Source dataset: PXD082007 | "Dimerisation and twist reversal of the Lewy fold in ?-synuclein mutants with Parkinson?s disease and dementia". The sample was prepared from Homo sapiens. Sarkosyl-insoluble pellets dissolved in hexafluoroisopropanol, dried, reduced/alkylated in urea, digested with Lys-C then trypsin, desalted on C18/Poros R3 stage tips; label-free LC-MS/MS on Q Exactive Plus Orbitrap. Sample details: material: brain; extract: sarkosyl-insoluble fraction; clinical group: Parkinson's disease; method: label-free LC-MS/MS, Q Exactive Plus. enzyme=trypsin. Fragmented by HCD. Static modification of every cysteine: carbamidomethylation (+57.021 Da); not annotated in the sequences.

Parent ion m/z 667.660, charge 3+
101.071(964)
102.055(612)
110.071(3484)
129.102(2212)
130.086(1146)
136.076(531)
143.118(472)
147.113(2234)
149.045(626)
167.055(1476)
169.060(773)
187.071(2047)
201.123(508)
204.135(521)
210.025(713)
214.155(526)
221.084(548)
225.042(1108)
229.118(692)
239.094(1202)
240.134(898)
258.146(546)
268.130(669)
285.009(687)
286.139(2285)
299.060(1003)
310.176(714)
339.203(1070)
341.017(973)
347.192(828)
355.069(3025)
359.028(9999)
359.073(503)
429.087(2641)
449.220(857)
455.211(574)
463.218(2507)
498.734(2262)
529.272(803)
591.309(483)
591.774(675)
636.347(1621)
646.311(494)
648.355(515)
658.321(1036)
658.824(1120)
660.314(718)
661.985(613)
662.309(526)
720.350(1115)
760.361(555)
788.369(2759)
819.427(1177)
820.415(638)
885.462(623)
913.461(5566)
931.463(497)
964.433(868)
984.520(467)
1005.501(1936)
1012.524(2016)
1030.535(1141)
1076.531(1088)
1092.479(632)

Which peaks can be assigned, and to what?
101.071: imm. Q; 102.055: imm. E; 110.071: imm. H; 129.102: y1-H2O; 130.086: y1-NH3; 147.113: y1; 268.130: internal-GEV-H2O; 286.139: internal-GEV; 463.218: b8²⁺; 498.734: b9²⁺; 529.272: b5; 591.309: y6; 591.774: b10²⁺; 660.314: b6; 661.985: parent-NH3³⁺; 720.350: y7; 788.369: b7; 819.427: y8; 1005.501: y9; 1076.531: y10

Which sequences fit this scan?
RSGEVMQHAWVEGNSSVK
How sure: very strong, 99%
Lower-ranked matches: none found

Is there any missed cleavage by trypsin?
1 skipped, after R1.

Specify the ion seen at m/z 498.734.
Peak m/z 498.734 -> b9²⁺: the first 9 residues (RSGEVMQHA), charge 2+.